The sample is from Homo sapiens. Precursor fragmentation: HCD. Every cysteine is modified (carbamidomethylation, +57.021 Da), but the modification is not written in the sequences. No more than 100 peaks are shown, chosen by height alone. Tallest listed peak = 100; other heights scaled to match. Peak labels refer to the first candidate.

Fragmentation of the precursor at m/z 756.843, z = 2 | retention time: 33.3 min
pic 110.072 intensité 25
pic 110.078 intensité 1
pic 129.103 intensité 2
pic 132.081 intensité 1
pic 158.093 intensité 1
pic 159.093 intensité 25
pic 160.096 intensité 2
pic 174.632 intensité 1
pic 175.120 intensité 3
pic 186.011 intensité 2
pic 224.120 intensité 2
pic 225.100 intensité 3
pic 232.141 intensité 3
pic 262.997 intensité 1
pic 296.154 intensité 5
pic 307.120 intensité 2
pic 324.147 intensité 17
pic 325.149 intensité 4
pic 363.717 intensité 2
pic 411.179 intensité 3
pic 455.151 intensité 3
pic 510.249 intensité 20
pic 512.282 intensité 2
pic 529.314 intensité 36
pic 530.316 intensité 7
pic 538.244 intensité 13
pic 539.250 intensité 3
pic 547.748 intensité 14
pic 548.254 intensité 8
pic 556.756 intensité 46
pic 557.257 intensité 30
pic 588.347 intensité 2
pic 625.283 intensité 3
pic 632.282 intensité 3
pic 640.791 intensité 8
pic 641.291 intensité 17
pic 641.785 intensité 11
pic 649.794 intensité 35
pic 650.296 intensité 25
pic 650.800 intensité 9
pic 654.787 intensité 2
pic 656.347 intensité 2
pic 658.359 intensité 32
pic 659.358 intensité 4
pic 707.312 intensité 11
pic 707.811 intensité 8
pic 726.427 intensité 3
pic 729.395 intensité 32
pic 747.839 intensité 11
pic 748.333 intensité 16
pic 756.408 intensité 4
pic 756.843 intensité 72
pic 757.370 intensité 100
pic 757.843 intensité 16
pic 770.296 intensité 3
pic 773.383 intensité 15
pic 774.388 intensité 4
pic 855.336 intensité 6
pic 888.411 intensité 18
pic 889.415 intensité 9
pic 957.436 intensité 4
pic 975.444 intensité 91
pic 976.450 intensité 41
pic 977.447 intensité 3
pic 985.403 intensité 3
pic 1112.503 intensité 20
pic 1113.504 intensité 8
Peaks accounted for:
m/z 110.072: Imm-H
m/z 158.093: y1-NH3
m/z 159.093: Imm-W
m/z 160.096: Imm-W isotope
m/z 175.120: y1
m/z 225.100: HS internal
m/z 232.141: y2
m/z 296.154: WH-CO internal
m/z 324.147: WH internal
m/z 325.149: WH internal isotope
m/z 411.179: WHS internal
m/z 510.249: a4
m/z 512.282: y5-NH3
m/z 529.314: y5
m/z 530.316: y5 isotope
m/z 538.244: b4
m/z 539.250: b4 isotope
m/z 547.748: y10-H2O++
m/z 548.254: y10-H2O++ isotope
m/z 556.756: y10++
m/z 557.257: y10++ isotope
m/z 625.283: b5
m/z 640.791: y11-H2O++
m/z 649.794: y11++
m/z 650.296: y11++ isotope
m/z 650.800: y11++ 2nd isotope
m/z 658.359: y6
m/z 659.358: y6 isotope
m/z 707.312: y12++
m/z 707.811: y12++ isotope
m/z 747.839: precursor-H2O++
m/z 748.333: precursor-NH3++
m/z 756.843: precursor++
m/z 773.383: y7
m/z 774.388: y7 isotope
m/z 855.336: b7
m/z 888.411: y8
m/z 889.415: y8 isotope
m/z 957.436: y9-H2O
m/z 975.444: y9
m/z 976.450: y9 isotope
m/z 977.447: y9 2nd isotope
m/z 1112.503: y10
m/z 1113.504: y10 isotope
Putative IDs:
  VDWHSDDEPSLGR, probability 0.99
Modified residues: none | Elemental formula: C64H93N19O24